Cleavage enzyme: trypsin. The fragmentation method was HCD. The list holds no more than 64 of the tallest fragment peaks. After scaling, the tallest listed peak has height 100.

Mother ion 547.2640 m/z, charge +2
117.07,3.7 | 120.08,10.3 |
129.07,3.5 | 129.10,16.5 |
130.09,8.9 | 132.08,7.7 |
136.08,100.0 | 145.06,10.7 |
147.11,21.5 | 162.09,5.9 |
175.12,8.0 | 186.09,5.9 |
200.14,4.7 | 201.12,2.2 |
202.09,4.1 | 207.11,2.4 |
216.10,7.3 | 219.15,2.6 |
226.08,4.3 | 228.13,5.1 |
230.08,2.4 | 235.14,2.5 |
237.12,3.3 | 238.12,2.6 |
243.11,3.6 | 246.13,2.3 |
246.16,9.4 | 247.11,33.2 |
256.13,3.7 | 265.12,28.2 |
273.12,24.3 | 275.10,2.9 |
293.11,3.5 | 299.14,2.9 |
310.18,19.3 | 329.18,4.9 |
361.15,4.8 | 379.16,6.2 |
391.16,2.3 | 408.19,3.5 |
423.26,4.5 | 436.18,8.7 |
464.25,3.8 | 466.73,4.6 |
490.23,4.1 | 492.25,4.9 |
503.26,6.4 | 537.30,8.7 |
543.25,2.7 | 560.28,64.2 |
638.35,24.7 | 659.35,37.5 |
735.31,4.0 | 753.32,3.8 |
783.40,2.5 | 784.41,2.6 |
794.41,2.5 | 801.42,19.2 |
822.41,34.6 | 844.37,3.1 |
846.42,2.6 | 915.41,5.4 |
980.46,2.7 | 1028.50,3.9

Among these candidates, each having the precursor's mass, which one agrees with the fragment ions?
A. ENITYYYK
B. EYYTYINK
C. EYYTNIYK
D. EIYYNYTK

The answer is C. Count of matched b and y ions: 2 for A, 5 for B, 7 for C and 1 for D.

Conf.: very strong
Fragment ions: y1 +K at 147.11, y2 +Y at 310.18, y3 +I at 423.26, y4 +N at 537.30, y5 +T at 638.35, y6 +Y at 801.42, b2 +EY at 293.11, y1-H2O at 129.10, y1-NH3 at 130.09, y6-H2O at 783.40, b2-H2O at 275.10, a2 at 265.12, int. TNI at 329.18, int. YTN-H2O at 361.15, int. YTN at 379.16, int. YTNI at 492.25, immonium Y at 136.08